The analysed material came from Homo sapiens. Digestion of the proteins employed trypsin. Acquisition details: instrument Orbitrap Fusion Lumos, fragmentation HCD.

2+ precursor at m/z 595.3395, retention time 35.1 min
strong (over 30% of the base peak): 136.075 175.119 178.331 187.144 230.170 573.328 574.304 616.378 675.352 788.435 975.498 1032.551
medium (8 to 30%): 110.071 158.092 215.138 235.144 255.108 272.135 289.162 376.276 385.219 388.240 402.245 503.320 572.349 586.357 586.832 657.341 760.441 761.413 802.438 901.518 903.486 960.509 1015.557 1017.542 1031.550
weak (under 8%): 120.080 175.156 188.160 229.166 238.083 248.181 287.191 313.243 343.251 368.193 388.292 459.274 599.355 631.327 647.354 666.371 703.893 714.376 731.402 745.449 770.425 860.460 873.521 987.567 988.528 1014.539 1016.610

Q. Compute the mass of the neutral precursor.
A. Take the m/z, subtract 1.00728, multiply what remains by 2, and you get 1188.664 Da.

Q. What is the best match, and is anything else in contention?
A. (+229.16)-GTADTLLNR (0.99)

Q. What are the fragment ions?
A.
574.304 b4
616.378 y5
230.170 whole tag
187.144 TL-28 internal
788.435 b6
675.352 b5
175.119 y1
901.518 b7
272.135 y2-17
1015.557 b8
586.832 prec-17^2
657.341 b5-18
903.486 y8
760.441 a6
158.092 y1-17
385.219 y3-17
388.240 b2
802.438 y7
402.245 y3
215.138 TL internal
289.162 y2
770.425 b6-18
731.402 y6
873.521 a7
287.191 b1
647.354 a5
714.376 y6-17
459.274 b3
987.567 a8
599.355 y5-17

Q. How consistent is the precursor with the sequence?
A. theoretical_mz=595.3405; error=-1.8 ppm.